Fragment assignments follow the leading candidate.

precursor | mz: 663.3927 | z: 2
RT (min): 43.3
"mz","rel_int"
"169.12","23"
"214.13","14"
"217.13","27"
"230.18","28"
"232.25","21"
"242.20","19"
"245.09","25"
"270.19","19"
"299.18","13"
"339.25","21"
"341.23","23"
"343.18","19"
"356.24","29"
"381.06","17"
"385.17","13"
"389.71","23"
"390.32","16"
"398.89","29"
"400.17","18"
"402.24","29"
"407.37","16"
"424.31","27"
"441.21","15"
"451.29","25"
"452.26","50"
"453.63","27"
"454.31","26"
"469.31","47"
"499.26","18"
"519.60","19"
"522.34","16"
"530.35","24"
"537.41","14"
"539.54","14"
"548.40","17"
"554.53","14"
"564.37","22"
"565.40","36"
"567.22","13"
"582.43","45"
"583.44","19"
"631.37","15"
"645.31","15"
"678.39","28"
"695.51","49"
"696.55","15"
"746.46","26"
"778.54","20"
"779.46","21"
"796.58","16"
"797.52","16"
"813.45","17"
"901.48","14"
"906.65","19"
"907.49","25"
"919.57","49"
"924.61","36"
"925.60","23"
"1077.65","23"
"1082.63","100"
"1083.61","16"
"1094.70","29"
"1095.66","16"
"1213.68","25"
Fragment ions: b4-NH3+ (452.26), b6+ (695.51), b4+ (469.31), b5+ (582.43), b8+ (924.61), b5-NH3+ (565.40), b3+ (356.24), b10+ (1094.70), y4+ (402.24), b6-NH3+ (678.39), b4-H2O+ (451.29), b8-NH3+ (907.49), y5+ (530.35), b10-NH3+ (1077.65), b8+ 13C (925.60), b5-H2O+ (564.37), b7-NH3+ (779.46), b3-NH3+ (339.25), y2+ (232.25), b7-H2O+ (778.54), b8-H2O+ (906.65), b2+ (242.20), b5+ 13C (583.44), b7+ (796.58), b10+ 13C (1095.66), y6+ (631.37), b6+ 13C (696.55), y2-H2O+ or a2+ (214.13)
Candidates:
1. QLNILLTQLGVN (confident, 99%)
Mods: none; Calculated monoisotopic mass: 1324.7715 Da; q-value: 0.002; Specificity: one end was not made by the enzyme; Residues whose order the peaks leave open: Q1-L2, L9-G10, V11-N12

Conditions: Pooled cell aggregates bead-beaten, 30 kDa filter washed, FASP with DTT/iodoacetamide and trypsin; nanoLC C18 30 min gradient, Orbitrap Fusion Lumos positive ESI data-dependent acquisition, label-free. Sample conditions: organism: enrichment culture (Acetobacterium wieringae and Comamonas sp.); material: cells; medium: H2/bicarbonate minimal medium; treatment: isoprene; time: 10 days. The proteins had been digested by trypsin. MS instrument: Orbitrap Fusion Lumos | fragmentation: HCD. Low-resolution MS/MS; allow 0.5 m/z on fragment masses.